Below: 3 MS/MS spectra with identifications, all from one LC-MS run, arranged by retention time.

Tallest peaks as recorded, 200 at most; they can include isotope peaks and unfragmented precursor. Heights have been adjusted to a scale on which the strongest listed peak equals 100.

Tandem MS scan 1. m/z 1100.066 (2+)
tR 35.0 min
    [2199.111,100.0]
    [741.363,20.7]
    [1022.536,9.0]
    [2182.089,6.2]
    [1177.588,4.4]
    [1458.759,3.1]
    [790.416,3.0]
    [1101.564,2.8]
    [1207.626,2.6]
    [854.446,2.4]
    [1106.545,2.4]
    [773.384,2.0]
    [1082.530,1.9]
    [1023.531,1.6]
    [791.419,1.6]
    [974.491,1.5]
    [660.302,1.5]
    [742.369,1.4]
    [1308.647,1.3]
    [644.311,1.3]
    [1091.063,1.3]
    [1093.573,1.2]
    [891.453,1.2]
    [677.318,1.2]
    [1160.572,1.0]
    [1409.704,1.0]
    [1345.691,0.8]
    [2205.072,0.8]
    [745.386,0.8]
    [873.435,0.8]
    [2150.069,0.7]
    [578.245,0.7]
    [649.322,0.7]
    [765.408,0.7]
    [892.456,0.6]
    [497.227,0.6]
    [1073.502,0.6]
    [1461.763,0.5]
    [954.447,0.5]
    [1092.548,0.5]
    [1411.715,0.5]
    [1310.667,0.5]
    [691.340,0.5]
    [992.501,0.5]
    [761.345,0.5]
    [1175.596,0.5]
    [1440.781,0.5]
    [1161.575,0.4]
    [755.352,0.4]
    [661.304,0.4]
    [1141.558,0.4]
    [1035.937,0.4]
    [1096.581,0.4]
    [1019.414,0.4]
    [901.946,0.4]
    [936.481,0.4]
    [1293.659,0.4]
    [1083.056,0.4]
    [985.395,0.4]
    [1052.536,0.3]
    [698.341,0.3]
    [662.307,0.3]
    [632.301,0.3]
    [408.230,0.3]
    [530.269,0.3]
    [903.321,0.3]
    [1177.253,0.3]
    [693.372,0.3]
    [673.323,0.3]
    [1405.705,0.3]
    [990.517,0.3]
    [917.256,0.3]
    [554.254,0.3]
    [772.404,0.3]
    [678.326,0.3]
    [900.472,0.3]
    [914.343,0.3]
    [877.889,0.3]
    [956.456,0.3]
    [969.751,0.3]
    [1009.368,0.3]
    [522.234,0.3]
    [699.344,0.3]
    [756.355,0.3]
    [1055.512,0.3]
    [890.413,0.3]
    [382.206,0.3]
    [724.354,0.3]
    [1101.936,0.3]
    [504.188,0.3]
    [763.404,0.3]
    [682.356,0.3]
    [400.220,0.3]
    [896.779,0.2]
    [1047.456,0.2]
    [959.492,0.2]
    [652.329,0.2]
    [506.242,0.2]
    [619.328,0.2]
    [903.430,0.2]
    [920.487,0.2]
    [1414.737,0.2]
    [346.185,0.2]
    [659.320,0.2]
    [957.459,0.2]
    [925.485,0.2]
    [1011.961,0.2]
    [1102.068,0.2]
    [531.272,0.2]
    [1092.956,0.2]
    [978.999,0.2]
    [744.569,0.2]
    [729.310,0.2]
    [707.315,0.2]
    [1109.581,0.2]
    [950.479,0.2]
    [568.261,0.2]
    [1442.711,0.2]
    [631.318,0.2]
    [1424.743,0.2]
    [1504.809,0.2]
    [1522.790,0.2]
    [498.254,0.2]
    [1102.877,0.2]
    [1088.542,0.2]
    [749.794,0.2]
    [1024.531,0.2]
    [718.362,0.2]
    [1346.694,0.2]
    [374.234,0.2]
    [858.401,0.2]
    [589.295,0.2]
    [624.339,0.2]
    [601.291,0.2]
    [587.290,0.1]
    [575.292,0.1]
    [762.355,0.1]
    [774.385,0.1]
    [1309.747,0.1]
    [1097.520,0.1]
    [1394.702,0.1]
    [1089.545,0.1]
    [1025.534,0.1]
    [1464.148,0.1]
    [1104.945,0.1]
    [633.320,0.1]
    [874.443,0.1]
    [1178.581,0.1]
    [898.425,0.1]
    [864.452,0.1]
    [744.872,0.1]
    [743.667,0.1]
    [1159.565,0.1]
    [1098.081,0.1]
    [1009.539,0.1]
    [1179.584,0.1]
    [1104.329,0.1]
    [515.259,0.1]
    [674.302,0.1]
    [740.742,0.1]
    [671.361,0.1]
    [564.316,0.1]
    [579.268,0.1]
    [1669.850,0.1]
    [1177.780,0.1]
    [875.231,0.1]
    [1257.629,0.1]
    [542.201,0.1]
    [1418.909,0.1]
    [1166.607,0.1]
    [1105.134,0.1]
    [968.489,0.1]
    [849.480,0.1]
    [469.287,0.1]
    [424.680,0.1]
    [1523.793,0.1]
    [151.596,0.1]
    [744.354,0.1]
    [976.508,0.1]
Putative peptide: VGATANYITTNAPALPGGPSGNR (90%)
Peak annotations:
| m/z | ion |
|---|---|
| 346.185 | y3 |
| 382.206 | b5-18 |
| 400.220 | b5 |
| 530.269 | y5 |
| 531.272 | y5 M+1 |
| 587.290 | y6 |
| 644.311 | y7 |
| 659.320 | b7-18 |
| 660.302 | b7-17 |
| 661.304 | b7-17 M+1 |
| 662.307 | b7-17 M+2 |
| 677.318 | b7 |
| 678.326 | b7 M+1 |
| 741.363 | y8 |
| 742.369 | y8 M+1 |
| 772.404 | b8-18 |
| 773.384 | b8-17 |
| 774.385 | b8-17 M+1 |
| 790.416 | b8 |
| 791.419 | b8 M+1 |
| 854.446 | y9 |
| 873.435 | b9-18 |
| 874.443 | b9-18 M+1 |
| 891.453 | b9 |
| 892.456 | b9 M+1 |
| 925.485 | y10 |
| 974.491 | b10-18 |
| 992.501 | b10 |
| 1022.536 | y11 |
| 1023.531 | y11 M+1 |
| 1024.531 | y11 M+2 |
| 1025.534 | y11 M+3 |
| 1088.542 | b11-18 |
| 1089.545 | b11-18 M+1 |
| 1091.063 | p-18(2+) |
| 1093.573 | y12 |
| 1106.545 | b11 |
| 1159.565 | b12-18 |
| 1177.588 | b12 |
| 1178.581 | b12 M+1 |
| 1179.584 | b12 M+2 |
| 1207.626 | y13 |
| 1308.647 | y14 |
| 1409.704 | y15 |
| 1458.759 | b15 |
| 1522.790 | y16 |
| 1523.793 | y16 M+1 |
| 1669.850 | b18 |
| 2199.111 | p |

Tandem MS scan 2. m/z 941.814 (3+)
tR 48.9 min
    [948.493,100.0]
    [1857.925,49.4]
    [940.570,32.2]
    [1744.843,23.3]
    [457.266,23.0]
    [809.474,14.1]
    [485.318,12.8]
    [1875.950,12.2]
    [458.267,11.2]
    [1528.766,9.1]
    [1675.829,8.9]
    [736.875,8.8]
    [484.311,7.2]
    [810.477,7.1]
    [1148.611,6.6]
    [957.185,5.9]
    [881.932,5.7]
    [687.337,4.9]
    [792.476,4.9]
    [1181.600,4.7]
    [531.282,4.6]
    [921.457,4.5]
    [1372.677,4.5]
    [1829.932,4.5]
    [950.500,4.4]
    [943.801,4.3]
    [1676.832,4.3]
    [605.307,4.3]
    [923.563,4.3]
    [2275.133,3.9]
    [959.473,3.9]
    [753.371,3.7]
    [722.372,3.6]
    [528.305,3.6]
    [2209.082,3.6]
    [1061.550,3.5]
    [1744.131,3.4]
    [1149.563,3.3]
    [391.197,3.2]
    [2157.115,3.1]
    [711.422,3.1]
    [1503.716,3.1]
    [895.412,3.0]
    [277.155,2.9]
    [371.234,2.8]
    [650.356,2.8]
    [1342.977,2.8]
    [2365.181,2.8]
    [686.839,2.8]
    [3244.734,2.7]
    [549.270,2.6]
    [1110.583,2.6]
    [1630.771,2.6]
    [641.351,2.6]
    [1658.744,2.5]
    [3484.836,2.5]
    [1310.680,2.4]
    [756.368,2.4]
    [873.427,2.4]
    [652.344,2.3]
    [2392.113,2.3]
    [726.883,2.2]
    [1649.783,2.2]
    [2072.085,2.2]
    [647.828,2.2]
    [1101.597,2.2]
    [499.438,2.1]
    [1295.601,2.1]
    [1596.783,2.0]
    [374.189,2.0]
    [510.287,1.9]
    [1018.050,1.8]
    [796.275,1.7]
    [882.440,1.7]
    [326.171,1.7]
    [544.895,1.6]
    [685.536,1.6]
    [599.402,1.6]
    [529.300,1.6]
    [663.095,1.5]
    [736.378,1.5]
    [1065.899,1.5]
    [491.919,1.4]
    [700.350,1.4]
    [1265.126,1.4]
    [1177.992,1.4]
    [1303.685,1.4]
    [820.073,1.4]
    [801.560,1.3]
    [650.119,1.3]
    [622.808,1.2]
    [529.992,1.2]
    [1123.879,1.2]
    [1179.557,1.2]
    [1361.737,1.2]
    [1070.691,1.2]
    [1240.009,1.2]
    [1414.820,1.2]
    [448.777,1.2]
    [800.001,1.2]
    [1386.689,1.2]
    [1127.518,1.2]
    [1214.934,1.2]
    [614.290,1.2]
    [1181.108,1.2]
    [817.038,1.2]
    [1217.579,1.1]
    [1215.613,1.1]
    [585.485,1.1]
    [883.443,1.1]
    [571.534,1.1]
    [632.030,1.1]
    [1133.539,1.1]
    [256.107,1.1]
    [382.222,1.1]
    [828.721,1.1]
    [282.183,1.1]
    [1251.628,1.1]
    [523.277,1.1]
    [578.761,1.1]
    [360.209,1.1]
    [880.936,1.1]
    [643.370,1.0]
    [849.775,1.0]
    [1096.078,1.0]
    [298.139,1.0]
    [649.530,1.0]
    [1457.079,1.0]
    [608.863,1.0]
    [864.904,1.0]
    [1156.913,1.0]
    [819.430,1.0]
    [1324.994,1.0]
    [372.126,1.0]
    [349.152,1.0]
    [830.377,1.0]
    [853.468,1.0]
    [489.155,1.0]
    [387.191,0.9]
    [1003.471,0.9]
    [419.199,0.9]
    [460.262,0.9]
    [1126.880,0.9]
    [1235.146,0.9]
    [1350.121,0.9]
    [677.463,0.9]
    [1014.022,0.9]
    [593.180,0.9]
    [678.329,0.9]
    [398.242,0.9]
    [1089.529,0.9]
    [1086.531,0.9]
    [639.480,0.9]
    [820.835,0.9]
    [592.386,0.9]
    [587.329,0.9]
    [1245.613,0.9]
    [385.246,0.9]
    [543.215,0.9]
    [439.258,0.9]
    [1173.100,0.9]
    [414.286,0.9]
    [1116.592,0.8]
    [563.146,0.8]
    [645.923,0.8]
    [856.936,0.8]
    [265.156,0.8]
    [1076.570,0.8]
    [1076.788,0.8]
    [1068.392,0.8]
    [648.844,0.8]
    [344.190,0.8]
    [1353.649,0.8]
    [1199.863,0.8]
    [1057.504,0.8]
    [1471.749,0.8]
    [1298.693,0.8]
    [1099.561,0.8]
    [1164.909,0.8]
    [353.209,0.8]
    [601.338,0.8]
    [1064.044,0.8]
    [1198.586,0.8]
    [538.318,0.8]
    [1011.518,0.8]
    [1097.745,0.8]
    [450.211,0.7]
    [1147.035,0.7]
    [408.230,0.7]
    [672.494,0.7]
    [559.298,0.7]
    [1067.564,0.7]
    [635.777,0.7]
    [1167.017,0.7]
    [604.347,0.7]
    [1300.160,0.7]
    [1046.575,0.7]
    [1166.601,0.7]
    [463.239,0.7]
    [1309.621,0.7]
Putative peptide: LYNASPQFHSVQVGFSIPVFSQSQR (99%)
Peak annotations:
| m/z | ion |
|---|---|
| 277.155 | b2 |
| 349.152 | int(YNA) |
| 391.197 | b3 |
| 531.282 | y9(2+) |
| 549.270 | b5 |
| 605.307 | y5 |
| 614.290 | b11-17(2+) |
| 622.808 | b11(2+) |
| 678.329 | b12-17(2+) |
| 686.839 | b12(2+) |
| 736.378 | b13(2+) |
| 756.368 | b7-18 |
| 873.427 | b16-17(2+) |
| 881.932 | b16(2+) |
| 882.440 | b16(2+) M+1 |
| 921.457 | b8 |
| 948.493 | y8 |
| 1127.518 | b10-18 |
| 1148.611 | y10 |
| 1173.100 | y21-17(2+) |
| 1181.600 | y21(2+) |
| 1265.126 | y23-18(2+) |
| 1372.677 | b12 |
| 1471.749 | b13 |
| 1528.766 | b14 |
| 1675.829 | b15 |
| 1676.832 | b15 M+1 |
| 1744.843 | b16-18 |
| 1857.925 | b17-18 |
| 1875.950 | b17 |
| 2072.085 | b19 |
| 2275.133 | y20 |

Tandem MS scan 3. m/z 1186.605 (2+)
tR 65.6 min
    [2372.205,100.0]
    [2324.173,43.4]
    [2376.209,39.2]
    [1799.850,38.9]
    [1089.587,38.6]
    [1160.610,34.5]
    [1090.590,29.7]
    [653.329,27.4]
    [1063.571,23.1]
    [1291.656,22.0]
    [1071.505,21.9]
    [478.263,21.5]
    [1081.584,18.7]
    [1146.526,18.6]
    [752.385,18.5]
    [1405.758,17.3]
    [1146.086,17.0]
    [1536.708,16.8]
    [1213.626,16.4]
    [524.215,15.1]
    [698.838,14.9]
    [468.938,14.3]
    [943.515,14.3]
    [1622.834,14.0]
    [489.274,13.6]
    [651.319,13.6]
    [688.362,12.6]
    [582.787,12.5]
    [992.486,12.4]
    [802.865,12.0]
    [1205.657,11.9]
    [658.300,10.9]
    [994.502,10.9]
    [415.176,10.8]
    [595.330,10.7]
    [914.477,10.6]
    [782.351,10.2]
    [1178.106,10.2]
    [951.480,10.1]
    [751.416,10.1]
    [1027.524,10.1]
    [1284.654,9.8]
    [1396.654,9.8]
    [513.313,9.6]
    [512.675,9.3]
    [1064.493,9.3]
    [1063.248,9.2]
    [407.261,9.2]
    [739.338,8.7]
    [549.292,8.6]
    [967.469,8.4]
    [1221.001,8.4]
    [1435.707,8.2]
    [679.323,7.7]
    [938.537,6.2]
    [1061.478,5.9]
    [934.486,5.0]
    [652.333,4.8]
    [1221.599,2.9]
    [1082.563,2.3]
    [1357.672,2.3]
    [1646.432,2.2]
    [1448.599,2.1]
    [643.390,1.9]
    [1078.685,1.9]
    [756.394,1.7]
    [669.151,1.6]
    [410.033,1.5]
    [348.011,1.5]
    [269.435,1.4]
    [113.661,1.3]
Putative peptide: TGAYIFVESIMAPELVDEFLK (90%)
Peak annotations:
| m/z | ion |
|---|---|
| 407.261 | y3 |
| 653.329 | b6 |
| 752.385 | b7 |
| 1089.587 | y9 |
| 1090.590 | y9 M+1 |
| 1160.610 | y10 |
| 1178.106 | p-17(2+) |
| 1291.656 | y11 |
| 1622.834 | b15 |
| 2372.205 | p |

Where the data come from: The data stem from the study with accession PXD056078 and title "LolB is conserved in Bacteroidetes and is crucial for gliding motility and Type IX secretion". The analysed material came from Flavobacterium johnsoniae. The proteins had been digested by trypsin. MS used: timsTOF Pro.